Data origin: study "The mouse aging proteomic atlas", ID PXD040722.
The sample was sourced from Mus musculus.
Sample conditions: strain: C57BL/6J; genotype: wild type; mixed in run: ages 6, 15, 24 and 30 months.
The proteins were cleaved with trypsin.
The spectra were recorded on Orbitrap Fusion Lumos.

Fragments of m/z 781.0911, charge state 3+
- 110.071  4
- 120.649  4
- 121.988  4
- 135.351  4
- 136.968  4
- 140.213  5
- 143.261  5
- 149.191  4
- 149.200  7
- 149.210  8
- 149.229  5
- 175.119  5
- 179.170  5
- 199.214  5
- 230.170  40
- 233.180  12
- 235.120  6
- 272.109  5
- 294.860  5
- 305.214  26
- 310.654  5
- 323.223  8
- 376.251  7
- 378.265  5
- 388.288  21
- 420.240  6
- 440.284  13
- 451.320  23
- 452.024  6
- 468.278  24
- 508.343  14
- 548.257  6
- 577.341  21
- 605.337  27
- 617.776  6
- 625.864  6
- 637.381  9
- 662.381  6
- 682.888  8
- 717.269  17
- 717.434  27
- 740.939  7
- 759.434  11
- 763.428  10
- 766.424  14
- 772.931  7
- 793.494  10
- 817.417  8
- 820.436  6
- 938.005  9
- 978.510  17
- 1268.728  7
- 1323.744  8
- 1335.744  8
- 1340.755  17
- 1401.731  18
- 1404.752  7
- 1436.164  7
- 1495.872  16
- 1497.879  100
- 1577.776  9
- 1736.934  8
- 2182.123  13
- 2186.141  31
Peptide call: [TMTpro]-YHPDK[TMTpro]NPDEGEK[TMTpro]
Estimated confidence: high
Modified residues: a TMTpro tag on the N-terminus, a TMTpro tag on K5 and a TMTpro tag on K12
Molecular formula: C85[13C]21H164N20[15N]6O32
Calculated monoisotopic mass: 2340.2532 Da
Precursor mass error: -0.7 ppm
Cleavages seen: 8 of 11
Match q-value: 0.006
Source protein: DnaJ homolog subfamily A member 4 (Dnaja4, Q9JMC3)
Organism: Mus musculus
Order not fixed by the main ion series: K5-N6, P7-D8, G10-E11
Interpreted peaks:
immonium H	110.071
tag ion	305.214
a1	440.284
y1	451.320
b1	468.278
a2	577.341
b2	605.337
y3	637.381
DK[TMTpro]N internal	662.381
PDK[TMTpro]N internal	759.434
y4	766.424
b4	817.417
y9++	820.436
y6	978.510
y10	1736.934